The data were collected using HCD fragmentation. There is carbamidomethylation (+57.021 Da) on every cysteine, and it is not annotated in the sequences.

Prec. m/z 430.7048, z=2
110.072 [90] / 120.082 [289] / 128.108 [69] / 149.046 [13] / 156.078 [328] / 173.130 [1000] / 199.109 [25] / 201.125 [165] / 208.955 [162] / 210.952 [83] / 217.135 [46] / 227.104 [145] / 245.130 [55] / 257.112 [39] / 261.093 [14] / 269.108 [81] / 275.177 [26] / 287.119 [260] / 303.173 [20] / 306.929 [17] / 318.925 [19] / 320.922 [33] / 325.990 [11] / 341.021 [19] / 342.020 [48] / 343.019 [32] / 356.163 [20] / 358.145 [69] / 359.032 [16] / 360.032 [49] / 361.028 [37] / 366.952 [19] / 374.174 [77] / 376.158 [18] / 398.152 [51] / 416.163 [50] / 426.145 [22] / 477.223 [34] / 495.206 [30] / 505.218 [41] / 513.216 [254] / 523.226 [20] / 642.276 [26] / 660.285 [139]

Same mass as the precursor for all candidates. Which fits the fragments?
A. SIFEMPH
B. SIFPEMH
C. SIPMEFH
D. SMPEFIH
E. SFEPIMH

B fits best.

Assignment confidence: confident, 99%
Peak annotations:
110.072,immonium H
120.082,immonium F
156.078,y1
173.130,a2
199.109,int. PE-CO
201.125,b2
217.135,int. FP-CO
227.104,int. PE
245.130,int. FP
257.112,y4²⁺
261.093,int. EM
269.108,y2-H2O
287.119,y2
356.163,int. FPE-H2O
358.145,int. PEM
374.174,int. FPE
398.152,y3-H2O
416.163,y3
495.206,y4-H2O
505.218,int. FPEM
513.216,y4
642.276,y5-H2O
660.285,y5